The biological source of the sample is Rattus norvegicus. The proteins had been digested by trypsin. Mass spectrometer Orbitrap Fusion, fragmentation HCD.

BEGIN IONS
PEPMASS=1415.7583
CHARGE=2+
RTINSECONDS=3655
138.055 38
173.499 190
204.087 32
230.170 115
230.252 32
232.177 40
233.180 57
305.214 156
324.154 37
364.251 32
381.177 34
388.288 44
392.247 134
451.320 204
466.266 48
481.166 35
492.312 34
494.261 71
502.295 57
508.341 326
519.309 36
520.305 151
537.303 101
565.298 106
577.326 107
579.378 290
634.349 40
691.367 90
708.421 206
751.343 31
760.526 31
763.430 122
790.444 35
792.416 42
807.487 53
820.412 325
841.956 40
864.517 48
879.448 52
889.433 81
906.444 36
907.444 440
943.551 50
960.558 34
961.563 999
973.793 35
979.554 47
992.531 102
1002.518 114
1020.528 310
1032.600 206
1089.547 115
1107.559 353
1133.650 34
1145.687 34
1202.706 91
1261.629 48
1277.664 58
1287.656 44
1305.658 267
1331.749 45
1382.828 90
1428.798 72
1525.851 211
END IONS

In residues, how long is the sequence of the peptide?
24 residues long.

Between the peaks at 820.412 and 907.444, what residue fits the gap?
The distance between the peaks is 87.032, which fits the residue mass of serine (S), 87.032.

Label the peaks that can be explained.
m/z 961.56: y7
m/z 907.44: b7
m/z 1107.56: b9
m/z 508.34: y2
m/z 820.41: b6
m/z 1020.53: b8
m/z 579.38: y3
m/z 1305.66: b11
m/z 1525.85: y13
m/z 708.42: y4
m/z 1032.60: y8
m/z 451.32: y1
m/z 305.21: tag ion
m/z 520.31: b2
m/z 392.25: b1
m/z 763.43: y13++
m/z 1089.55: b9-H2O
m/z 1002.52: b8-H2O
m/z 577.33: b3
m/z 565.30: int PPEGLA
m/z 992.53: a8
m/z 1202.71: y10
m/z 691.37: b5
m/z 889.43: b7-H2O
m/z 1428.80: y12
m/z 494.26: int PPEGL
m/z 1277.66: a11
m/z 502.30: b2-H2O
m/z 807.49: y5
m/z 879.45: a7
m/z 943.55: y7-H2O
m/z 864.52: y6
m/z 1331.75: y11
m/z 1287.66: b11-H2O
m/z 792.42: a6
m/z 634.35: b4
m/z 324.15: int PPE
m/z 1145.69: y9
m/z 492.31: a2
m/z 381.18: int PPEG
m/z 364.25: a1

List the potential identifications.
[TMTpro]-SQGGGESISPTPPEGLAPGVEAGK[TMTpro] (confidence 0.99)

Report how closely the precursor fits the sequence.
The theoretical m/z is 1415.7576, which gives an error of +0.5 ppm.